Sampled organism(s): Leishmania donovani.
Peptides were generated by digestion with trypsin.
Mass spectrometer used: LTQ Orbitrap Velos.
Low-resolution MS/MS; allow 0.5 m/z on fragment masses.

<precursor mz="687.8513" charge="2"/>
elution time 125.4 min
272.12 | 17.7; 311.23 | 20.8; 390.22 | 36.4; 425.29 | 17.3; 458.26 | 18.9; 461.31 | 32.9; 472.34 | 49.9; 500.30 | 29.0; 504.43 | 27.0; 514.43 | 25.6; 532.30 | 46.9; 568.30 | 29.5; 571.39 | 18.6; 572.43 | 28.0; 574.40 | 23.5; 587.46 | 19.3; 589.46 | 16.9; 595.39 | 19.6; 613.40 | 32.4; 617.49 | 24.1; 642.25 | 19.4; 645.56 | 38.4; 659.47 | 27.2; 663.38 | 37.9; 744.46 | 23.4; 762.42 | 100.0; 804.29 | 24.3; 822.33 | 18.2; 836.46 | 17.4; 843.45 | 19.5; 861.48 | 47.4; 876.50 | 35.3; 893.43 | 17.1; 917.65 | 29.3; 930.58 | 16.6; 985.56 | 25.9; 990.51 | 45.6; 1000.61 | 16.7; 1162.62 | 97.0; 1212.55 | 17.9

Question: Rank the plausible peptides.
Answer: IVGDEVVMAAYAH
Certainty: fairly confident

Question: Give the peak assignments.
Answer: 390.22 y3; 461.31 y4; 514.43 b5; 532.30 y5; 595.39 b6-18; 613.40 b6; 663.38 y6; 744.46 y7-18; 762.42 y7; 843.45 b8; 861.48 y8; 985.56 b10; 990.51 y9; 1162.62 y11

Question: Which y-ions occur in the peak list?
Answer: y3, y4, y5, y6, y7, y8, y9 and y11.

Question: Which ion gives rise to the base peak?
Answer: The ion y7 gives the peak at m/z 762.42; it corresponds to the last 7 residues (VMAAYAH), charge 1+.

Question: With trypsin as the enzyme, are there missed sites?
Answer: Missed sites: 0.